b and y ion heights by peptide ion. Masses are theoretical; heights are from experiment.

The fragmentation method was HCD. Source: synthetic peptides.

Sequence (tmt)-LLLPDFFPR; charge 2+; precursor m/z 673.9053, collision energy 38
#1 566.309/1.00 y4
#2 781.502/0.59 b5
#3 456.338/0.53 b2
#4 569.422/0.51 b3
#5 343.254/0.45 b1
#6 778.388/0.22 y6
#7 1004.556/0.21 y8
#8 272.172/0.18 y2
#9 928.570/0.15 b6
#10 175.119/0.12 y1
#11 891.472/0.12 y7
#12 1075.639/0.09 b7
#13 419.240/0.05 y3

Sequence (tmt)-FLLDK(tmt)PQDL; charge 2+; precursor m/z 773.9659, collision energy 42
#1 377.239/1.00 b1
#2 718.434/0.76 b4
#3 490.323/0.58 b2
#4 829.498/0.24 y5
#5 603.407/0.20 b3
#6 472.240/0.16 y4
#7 538.349/0.14 b5++
#8 708.419/0.11 b8++
#9 944.525/0.06 y6
#10 1057.609/0.06 y7
#11 650.905/0.04 b7++
#12 375.187/0.03 y3
#13 1170.693/0.03 y8
#14 132.102/0.02 y1
#15 586.876/0.02 b6++

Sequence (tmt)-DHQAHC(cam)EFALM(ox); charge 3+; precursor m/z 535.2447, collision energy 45
#1 166.053/1.00 y1
#2 681.352/0.76 b4
#3 610.315/0.64 b3
#4 409.709/0.51 b5++
#5 345.197/0.49 b1
#6 482.256/0.42 b2
#7 554.246/0.28 b7++
#8 489.724/0.27 b6++
#9 305.661/0.26 b3++
#10 341.180/0.17 b4++
#11 818.411/0.10 b5
#12 279.137/0.09 y2
#13 627.780/0.04 b8++
#14 241.632/0.03 b2++

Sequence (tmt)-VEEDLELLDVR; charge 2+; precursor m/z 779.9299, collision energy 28
#1 274.187/1.00 y2
#2 1285.672/0.54 b9
#3 944.477/0.23 b6
#4 702.351/0.21 b4
#5 857.509/0.13 y7
#6 175.119/0.12 y1
#7 1057.562/0.11 b7
#8 329.239/0.08 b1
#9 1230.621/0.08 y10
#10 815.435/0.07 b5
#11 458.281/0.06 b2
#12 615.382/0.06 y5
#13 1170.646/0.06 b8
#14 587.324/0.05 b3
#15 1101.579/0.04 y9
#16 972.536/0.03 y8
#17 1384.741/0.03 b10
#18 389.214/0.02 y3
#19 744.425/0.01 y6

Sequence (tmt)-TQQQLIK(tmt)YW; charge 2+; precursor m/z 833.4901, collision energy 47
#1 715.394/1.00 b4
#2 587.335/0.68 b3
#3 459.276/0.48 b2
#4 331.218/0.46 b1
#5 828.478/0.41 b5
#6 604.355/0.32 y7++
#7 476.297/0.19 y5++
#8 368.160/0.18 y2
#9 725.418/0.16 y3
#10 941.562/0.09 b6
#11 838.502/0.06 y4
#12 205.097/0.03 y1
#13 951.586/0.02 y5